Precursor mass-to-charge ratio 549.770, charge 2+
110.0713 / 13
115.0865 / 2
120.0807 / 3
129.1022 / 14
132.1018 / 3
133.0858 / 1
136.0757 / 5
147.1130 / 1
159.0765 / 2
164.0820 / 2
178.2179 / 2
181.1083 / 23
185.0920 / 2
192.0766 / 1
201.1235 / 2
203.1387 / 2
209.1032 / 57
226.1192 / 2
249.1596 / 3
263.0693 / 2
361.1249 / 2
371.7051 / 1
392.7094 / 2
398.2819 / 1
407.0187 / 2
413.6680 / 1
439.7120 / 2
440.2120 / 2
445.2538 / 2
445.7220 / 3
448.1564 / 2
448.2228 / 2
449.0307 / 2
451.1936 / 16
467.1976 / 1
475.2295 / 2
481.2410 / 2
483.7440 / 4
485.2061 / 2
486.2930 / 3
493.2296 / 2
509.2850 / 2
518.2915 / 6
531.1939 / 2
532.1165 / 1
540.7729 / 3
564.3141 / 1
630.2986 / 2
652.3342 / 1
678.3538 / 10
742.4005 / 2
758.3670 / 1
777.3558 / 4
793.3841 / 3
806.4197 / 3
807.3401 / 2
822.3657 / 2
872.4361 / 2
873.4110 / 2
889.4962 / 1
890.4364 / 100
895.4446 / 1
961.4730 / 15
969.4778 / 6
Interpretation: HAPDNFREL [99%]
Modifications: none
Source protein: Solute carrier family 12 member 4 (SLC12A4, Q9UP95)
Location: 998-1006
Species: Homo sapiens
Observed mass: 1097.525 Da
Fragment matches: 890.4364 y7 | 209.1032 b2 | 181.1083 a2 | 961.4730 y8 | 110.0713 imm H | 678.3538 y5 | 793.3841 y6 | 445.7220 y7^2 | 120.0807 imm F | 132.1018 y1 | 481.2410 y8^2 | 873.4110 y7-NH3 | 630.2986 int(PDNFR) | 564.3141 y4

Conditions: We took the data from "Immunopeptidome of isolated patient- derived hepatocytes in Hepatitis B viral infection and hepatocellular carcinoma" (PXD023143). organism=Homo sapiens. The sample: extract: HLA-I bound peptides (immunoprecipitation). Undigested sample; no protease applied. Which instrument and fragmentation? Orbitrap Fusion Lumos and HCD.